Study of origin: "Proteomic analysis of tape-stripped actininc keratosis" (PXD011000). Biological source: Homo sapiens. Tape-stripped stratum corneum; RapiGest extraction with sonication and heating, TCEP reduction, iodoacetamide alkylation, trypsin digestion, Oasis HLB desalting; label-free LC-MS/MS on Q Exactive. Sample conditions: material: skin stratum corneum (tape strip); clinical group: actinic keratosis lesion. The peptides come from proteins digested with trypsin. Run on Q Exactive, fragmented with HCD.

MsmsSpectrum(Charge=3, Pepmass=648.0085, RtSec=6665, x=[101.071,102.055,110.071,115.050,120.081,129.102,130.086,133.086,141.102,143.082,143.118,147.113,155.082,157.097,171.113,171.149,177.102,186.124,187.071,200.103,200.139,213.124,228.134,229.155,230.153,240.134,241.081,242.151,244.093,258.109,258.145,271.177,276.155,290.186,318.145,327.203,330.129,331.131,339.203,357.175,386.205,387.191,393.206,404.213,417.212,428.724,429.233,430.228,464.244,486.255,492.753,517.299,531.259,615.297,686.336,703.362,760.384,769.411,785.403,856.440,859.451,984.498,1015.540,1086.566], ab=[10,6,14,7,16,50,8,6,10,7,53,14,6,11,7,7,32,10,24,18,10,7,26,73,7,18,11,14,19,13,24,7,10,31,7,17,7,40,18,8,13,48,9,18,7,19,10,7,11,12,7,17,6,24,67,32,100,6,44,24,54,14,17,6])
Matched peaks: imm Q at 101.071, imm E at 102.055, int. GG at 115.050, y(1)-H2O at 129.102, y(1)-NH3 at 130.086, int. AA at 143.082, a(1) at 143.118, y(1) at 147.113, int. GV at 157.097, b(1) at 171.113, int. GE at 187.071, int. AAG at 200.103, int. AGV at 228.134, b(2)-H2O at 240.134, int. IQ at 242.151, int. GGE at 244.093, int. QE at 258.109, b(2) at 258.145, y(2) at 276.155, int. AGVV at 327.203, int. EEA at 330.129, b(3)-H2O at 339.203, int. GGEI at 357.175, y(3)-H2O at 386.205, y(3)-NH3 at 387.191, y(3) at 404.213, y(8)++ at 430.228, b(4) at 486.255, y(4) at 517.299, b(5) at 615.297, b(6) at 686.336, y(6) at 703.362, y(7) at 760.384, b(7) at 785.403, b(8) at 856.440, y(8) at 859.451, b(10) at 984.498, y(10) at 1015.540
Suggested sequence: [Carbamidomethyl]-LSVEEAVAAGVVGGEIQEK
Confidence: 85%
Molecular formula: C83H140N22O31
Monoisotopic mass: 1941.0055 Da
Precursor mass error: -0.9 ppm
Cleavages seen: 16 of 18
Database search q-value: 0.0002
Protein: Epiplakin (EPPK1, P58107)
Measured neutral mass: 1941.004 Da